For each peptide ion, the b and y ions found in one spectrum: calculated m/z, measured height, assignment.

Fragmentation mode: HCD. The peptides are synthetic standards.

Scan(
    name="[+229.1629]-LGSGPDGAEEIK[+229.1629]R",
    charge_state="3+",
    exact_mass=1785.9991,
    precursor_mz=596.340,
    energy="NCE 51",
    msms={175.119: (100, "y1"), 544.329: (90, "b4"), 487.308: (51, "b3"), 343.254: (40, "b1"), 400.276: (37, "b2"), 756.409: (29, "b6"), 516.306: (27, "y7++"), 813.430: (21, "b7"), 1031.605: (12, "y7"), 884.468: (9, "b8"), 323.234: (8, "y3++"), 387.755: (8, "y4++"), 645.461: (6, "y3"), 1013.510: (6, "b9"), 532.377: (5, "y2"), 774.503: (5, "y4"), 1146.632: (4, "y8"), 622.346: (3, "y9++"), 903.546: (3, "y5"), 1142.553: (3, "b10"), 266.692: (2, "y2++"), 573.819: (2, "y8++"), 641.382: (2, "b5"), 650.857: (2, "y10++"), 452.277: (1, "y5++"), 1243.684: (1, "y9"), 1300.706: (1, "y10")}
)

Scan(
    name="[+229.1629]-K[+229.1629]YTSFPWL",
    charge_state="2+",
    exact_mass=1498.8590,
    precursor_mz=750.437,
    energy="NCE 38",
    msms={543.323: (100, "b5++"), 469.789: (73, "b4++"), 415.234: (32, "y3"), 938.571: (25, "b4"), 318.181: (23, "y2"), 1085.640: (22, "b5"), 591.850: (17, "b6++"), 587.428: (16, "b1"), 851.539: (10, "b3"), 684.889: (8, "b7++"), 562.302: (3, "y4")}
)

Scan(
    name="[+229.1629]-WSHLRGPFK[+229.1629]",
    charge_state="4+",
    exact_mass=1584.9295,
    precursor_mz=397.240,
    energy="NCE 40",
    msms={376.276: (100, "y1"), 473.805: (85, "y6++"), 503.282: (45, "b2"), 416.250: (38, "b1"), 523.344: (37, "y2"), 303.847: (30, "b5+++"), 417.263: (26, "y5++"), 320.674: (22, "b3++"), 677.418: (21, "y4"), 322.854: (20, "b6+++"), 542.335: (20, "y7++"), 640.340: (18, "b3"), 455.266: (17, "b5++"), 483.777: (17, "b6++"), 585.851: (13, "y8++"), 361.892: (10, "y7+++"), 620.397: (8, "y3"), 355.205: (4, "b7+++"), 753.424: (4, "b4"), 310.702: (3, "y3++"), 377.216: (3, "b4++"), 605.838: (3, "b8++"), 390.903: (1, "y8+++"), 404.228: (1, "b8+++")}
)

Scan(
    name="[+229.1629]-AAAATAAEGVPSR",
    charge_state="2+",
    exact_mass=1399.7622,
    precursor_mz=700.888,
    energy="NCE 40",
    msms={515.294: (100, "y5"), 301.207: (89, "b1"), 372.244: (79, "b2"), 359.204: (72, "y3"), 443.282: (70, "b3"), 175.119: (68, "y1"), 686.403: (54, "b6"), 514.319: (52, "b4"), 615.366: (52, "b5"), 943.505: (44, "b9"), 757.441: (37, "b7"), 1100.569: (27, "y12"), 886.483: (24, "b8"), 887.458: (21, "y9"), 1029.532: (21, "y11"), 958.495: (18, "y10"), 786.410: (16, "y8"), 715.373: (13, "y7"), 644.336: (10, "y6"), 458.272: (9, "y4"), 1042.573: (9, "b10"), 262.151: (5, "y2")}
)

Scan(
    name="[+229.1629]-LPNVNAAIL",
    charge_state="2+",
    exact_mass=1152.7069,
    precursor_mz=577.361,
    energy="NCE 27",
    msms={909.536: (100, "b7"), 245.186: (27, "y2"), 838.498: (17, "b6"), 653.418: (15, "b4"), 767.461: (12, "b5"), 554.350: (7, "b3"), 343.254: (5, "b1"), 1022.620: (2, "b8")}
)

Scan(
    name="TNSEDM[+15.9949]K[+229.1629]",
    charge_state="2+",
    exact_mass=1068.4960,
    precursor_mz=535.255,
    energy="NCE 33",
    msms={216.098: (100, "b2"), 638.338: (97, "y3"), 376.276: (83, "y1"), 523.311: (62, "y2"), 854.413: (60, "y5"), 427.710: (33, "y5++"), 767.381: (33, "y4"), 303.130: (27, "b3"), 432.173: (5, "b4"), 484.731: (5, "y6++"), 547.199: (5, "b5")}
)

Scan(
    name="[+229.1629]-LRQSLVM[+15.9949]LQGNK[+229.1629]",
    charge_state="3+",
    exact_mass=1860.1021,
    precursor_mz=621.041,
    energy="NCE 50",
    msms={547.340: (100, "y3"), 357.727: (86, "b4++"), 376.276: (82, "y1"), 827.530: (60, "b5"), 414.269: (58, "b5++"), 499.355: (49, "b2"), 463.803: (42, "b6++"), 490.319: (40, "y2"), 343.254: (38, "b1"), 250.181: (37, "b2++"), 714.446: (37, "b4"), 926.598: (29, "b6"), 675.399: (26, "y4"), 314.211: (18, "b3++"), 627.414: (11, "b3"), 788.483: (9, "y5"), 537.321: (5, "b7++"), 1485.841: (3, "b11")}
)

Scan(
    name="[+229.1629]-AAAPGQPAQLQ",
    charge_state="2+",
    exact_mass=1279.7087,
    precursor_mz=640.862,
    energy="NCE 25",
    msms={725.414: (100, "b6"), 556.309: (30, "y5"), 260.160: (28, "y2"), 147.076: (24, "y1"), 443.282: (24, "b3"), 1021.563: (20, "b9"), 893.504: (15, "b8"), 597.356: (6, "b5"), 838.442: (5, "y8"), 1134.647: (5, "b10"), 388.219: (4, "y3")}
)

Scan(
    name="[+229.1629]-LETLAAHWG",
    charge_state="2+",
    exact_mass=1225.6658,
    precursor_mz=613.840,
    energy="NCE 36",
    msms={828.503: (100, "b6"), 757.466: (73, "b5"), 686.429: (34, "b4"), 573.345: (17, "b3"), 483.285: (15, "b7++"), 399.178: (12, "y3"), 262.119: (10, "y2"), 472.297: (10, "b2"), 343.254: (6, "b1"), 965.562: (5, "b7"), 470.215: (2, "y4"), 576.324: (2, "b8++"), 541.252: (1, "y5")}
)

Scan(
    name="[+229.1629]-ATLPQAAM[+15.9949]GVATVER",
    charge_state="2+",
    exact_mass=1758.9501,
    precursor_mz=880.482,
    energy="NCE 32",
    msms={515.339: (100, "b3"), 402.255: (80, "b2"), 301.207: (35, "b1"), 175.119: (33, "y1"), 1245.626: (27, "y12"), 731.405: (12, "y7"), 740.450: (12, "b5"), 811.488: (12, "b6"), 882.525: (12, "b7"), 575.315: (6, "y5"), 623.316: (6, "y12++"), 504.278: (4, "y4"), 1020.514: (4, "y10"), 1358.710: (4, "y13"), 1459.757: (4, "y14"), 304.162: (2, "y2"), 612.392: (2, "b4"), 674.383: (2, "y6"), 878.440: (2, "y8"), 949.477: (2, "y9"), 1029.560: (2, "b8"), 1086.582: (2, "b9"), 1185.650: (2, "b10")}
)

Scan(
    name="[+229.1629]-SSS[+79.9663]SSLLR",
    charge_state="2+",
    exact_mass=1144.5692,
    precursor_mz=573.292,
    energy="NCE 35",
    msms={175.119: (100, "y1"), 575.351: (26, "y5"), 488.319: (12, "y4"), 317.202: (11, "b1"), 401.287: (11, "y3"), 288.203: (10, "y2"), 858.381: (5, "b6"), 971.465: (5, "b7"), 404.234: (4, "b2"), 745.297: (4, "b5")}
)

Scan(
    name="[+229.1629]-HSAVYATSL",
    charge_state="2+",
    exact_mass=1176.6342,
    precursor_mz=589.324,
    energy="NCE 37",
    msms={624.367: (100, "b4"), 525.298: (51, "b3"), 312.687: (34, "b4++"), 787.430: (33, "b5"), 219.134: (28, "y2"), 394.219: (24, "b5++"), 858.467: (17, "b6"), 367.229: (11, "b1"), 454.261: (11, "b2"), 132.102: (9, "y1"), 429.737: (7, "b6++"), 320.182: (3, "y3"), 110.071: (2, "imm H"), 480.261: (2, "b7++"), 959.515: (2, "b7")}
)

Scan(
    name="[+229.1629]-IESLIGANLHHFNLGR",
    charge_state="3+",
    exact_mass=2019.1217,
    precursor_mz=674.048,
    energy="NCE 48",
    msms={559.329: (100, "b3"), 672.413: (93, "b4"), 472.297: (58, "b2"), 606.336: (54, "y5"), 743.395: (44, "y6"), 842.518: (40, "b6"), 343.254: (32, "b1"), 175.119: (30, "y1"), 785.497: (28, "b5"), 459.267: (19, "y4"), 1027.599: (16, "b8"), 913.556: (14, "b7"), 880.454: (12, "y7"), 232.140: (11, "y2"), 345.224: (11, "y3"), 372.201: (9, "y6++"), 1235.639: (4, "y11"), 440.730: (2, "y7++"), 993.538: (2, "y8"), 1107.581: (2, "y9"), 1140.683: (2, "b9")}
)

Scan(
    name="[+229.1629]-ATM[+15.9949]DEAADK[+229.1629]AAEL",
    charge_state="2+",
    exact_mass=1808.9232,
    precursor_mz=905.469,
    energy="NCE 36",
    msms={760.477: (100, "y5"), 301.207: (63, "b1"), 402.255: (38, "b2"), 1146.620: (26, "y9"), 664.317: (20, "b4"), 875.504: (20, "y6"), 1017.578: (19, "y8"), 839.922: (18, "b12++"), 946.541: (17, "y7"), 1050.461: (16, "b8"), 775.400: (15, "b11++"), 739.882: (14, "b10++"), 704.363: (13, "b9++"), 1261.647: (12, "y10"), 793.360: (8, "b5"), 704.845: (6, "y11++"), 549.290: (4, "b3"), 935.434: (4, "b7")}
)